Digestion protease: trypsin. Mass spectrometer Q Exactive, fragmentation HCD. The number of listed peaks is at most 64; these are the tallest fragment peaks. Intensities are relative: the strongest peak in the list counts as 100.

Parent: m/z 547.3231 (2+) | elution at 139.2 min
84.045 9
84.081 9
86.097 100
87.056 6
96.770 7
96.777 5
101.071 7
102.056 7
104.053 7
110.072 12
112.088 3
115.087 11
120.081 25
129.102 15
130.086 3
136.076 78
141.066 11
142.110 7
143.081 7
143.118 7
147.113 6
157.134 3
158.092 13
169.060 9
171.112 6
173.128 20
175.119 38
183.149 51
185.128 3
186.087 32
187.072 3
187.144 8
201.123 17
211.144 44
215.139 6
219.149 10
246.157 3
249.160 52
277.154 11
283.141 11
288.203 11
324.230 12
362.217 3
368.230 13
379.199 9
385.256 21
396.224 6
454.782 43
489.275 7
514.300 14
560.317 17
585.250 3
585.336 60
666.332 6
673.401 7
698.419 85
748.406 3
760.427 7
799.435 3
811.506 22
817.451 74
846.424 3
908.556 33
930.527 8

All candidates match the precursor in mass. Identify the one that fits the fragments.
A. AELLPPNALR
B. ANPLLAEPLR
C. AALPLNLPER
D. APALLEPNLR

Selected: B, ANPLLAEPLR.

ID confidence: secure
Ion assignments: imm E-H2O (84.05); imm L/I (86.10); imm N (87.06); imm E (102.06); imm R-NH3 (112.09); internal-LA-CO (157.13); a2 (158.09); b2-NH3 (169.06); y1 (175.12); internal-PL-CO (183.15); internal-LA (185.13); b2 (186.09); internal-PL (211.14); b3 (283.14); y2 (288.20); internal-PLL (324.23); y3-NH3 (368.23); b4-NH3 (379.20); y3 (385.26); b4 (396.22); y8 2+ (454.78); y4 (514.30); y5 (585.34); y6 (698.42); y7 (811.51); y8 (908.56)